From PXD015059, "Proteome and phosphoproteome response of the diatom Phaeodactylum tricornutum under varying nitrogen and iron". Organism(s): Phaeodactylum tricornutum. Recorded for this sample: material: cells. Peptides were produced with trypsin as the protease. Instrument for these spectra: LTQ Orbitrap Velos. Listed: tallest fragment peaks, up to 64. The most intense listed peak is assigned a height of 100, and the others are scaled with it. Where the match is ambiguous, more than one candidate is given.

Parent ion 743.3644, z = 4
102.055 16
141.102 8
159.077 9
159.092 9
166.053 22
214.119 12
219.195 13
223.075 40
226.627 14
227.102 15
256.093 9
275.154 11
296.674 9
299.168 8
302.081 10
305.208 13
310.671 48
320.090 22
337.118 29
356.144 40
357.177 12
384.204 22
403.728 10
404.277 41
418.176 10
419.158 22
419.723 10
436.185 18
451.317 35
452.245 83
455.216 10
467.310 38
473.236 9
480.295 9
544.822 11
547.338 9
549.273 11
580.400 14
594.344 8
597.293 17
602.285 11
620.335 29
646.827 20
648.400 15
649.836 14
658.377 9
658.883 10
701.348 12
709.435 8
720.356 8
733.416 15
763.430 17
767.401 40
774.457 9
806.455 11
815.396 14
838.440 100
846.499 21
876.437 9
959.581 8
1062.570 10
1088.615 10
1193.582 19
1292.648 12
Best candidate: (itraq8)-M(ox)PAFAPEEVFVNVEDIQNAIVNGM(ox)
Reliability: 0.90
Modifications: an iTRAQ 8-plex tag on the N-terminus, oxidation on M1 and oxidation on M24 | Molecular formula: C124[13C]7H204N31[15N]O42S2 | Explained intensity: 48% | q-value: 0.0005 | Source protein: AAA+ ATPase domain-containing protein (PTTT1_LOCUS62, A0A8J9X0E9) | Location: 345-368 | Taxon: Phaeodactylum tricornutum | Precursor neutral mass: 2969.428 Da | Residues the ladder does not order: P2-A3, P6-E8, F10-A19
Fragment ions: 102.06 = imm(E) | 159.08 = y2-CH4SO | 166.05 = y1 | 223.08 = y2 | 320.09 = y3-NH3 | 337.12 = y3 | 356.14 = int(PEE) | 357.18 = int(DIQ) | 418.18 = y4-H2O | 419.16 = y4-NH3 | 436.19 = y4 | 452.25 = b1 | 455.22 = int(PEEV) | 549.27 = y5 | 602.29 = int(PEEVF) | 620.34 = b3 | 701.35 = int(PEEVFV) | 767.40 = b4 | 838.44 = b5 | 1193.58 = b8 | 1292.65 = b9